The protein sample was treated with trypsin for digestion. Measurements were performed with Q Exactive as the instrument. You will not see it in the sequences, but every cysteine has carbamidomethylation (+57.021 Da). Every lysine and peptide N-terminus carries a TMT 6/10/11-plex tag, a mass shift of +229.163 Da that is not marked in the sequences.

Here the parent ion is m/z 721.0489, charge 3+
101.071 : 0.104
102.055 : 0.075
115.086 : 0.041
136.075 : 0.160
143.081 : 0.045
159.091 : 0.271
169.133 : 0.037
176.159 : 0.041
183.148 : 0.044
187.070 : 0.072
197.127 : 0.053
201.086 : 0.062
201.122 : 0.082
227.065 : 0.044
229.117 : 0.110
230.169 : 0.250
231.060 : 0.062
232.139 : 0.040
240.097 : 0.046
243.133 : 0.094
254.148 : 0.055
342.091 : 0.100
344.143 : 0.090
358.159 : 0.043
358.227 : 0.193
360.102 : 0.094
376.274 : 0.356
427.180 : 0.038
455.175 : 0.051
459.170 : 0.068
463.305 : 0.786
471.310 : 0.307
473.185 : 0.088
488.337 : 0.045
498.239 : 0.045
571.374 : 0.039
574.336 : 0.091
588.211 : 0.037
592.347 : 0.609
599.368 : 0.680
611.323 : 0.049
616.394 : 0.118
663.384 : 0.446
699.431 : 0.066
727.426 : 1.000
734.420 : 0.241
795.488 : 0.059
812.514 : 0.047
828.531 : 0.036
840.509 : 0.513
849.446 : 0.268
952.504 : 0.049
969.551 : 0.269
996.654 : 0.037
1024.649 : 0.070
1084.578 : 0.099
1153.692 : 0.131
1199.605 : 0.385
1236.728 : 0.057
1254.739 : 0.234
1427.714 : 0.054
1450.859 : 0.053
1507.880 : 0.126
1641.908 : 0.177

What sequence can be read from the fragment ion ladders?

Precursor (3+) at m/z 721.0489: neutral mass 2160.125 Da.

y series, reading in from the C-terminus, initial value water plus a proton (19.018):
y1 376.274: +357.256 = K(+229.16)
y2 463.305: +87.031 = S
y3 592.347: +129.042 = E
y4 663.384: +71.037 = A
y5 734.420: +71.036 = A
y6 849.446: +115.026 = D
From the last y ion to the intact peptide (MH+): 1311.69 = unidentified residues

b ladder (N-terminus first), start = proton (1.007):
b1 358.227: +357.220 = Q with the terminal +229.16
b2 471.310: +113.083 = L/I
b3 599.368: +128.058 = Q
b4 727.426: +128.058 = Q
b5 840.509: +113.083 = L/I
b6 969.551: +129.042 = E
b7 1084.578: +115.027 = D
b8 1199.605: +115.027 = D
b10 1427.714: +228.109 = possibly D + L/I, or E + V, or M + P (order not shown)

Across the two ladders, b 1199.605 to the complement of y 849.446: 113.09 = L/I

Match: QLQQLEDDLDAAESK, calculated mass 2160.132 Da. Telling L from I takes more than these masses.

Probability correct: 99%
Peak assignments: 727.426 (b4), 463.305 (y2), 599.368 (b3), 592.347 (y3), 840.509 (b5), 663.384 (y4), 1199.605 (b8), 376.274 (y1), 471.310 (b2), 969.551 (b6), 849.446 (y6), 230.169 (whole tag), 734.420 (y5), 358.227 (b1), 229.117 (internal DL), 101.071 (imm Q), 342.091 (internal EDD-H2O), 1084.578 (b7), 360.102 (internal EDD), 243.133 (internal LE), 574.336 (y3-H2O), 344.143 (internal DDL), 473.185 (internal LEDD), 201.122 (internal DL-CO), 102.055 (imm E), 187.070 (internal DA), 459.170 (internal DDLD), 699.431 (a4), 231.060 (internal DD), 201.086 (internal AE), 1427.714 (b10), 812.514 (a5), 143.081 (internal AA), 358.159 (internal LED), 115.086 (internal AA-CO), 571.374 (a3)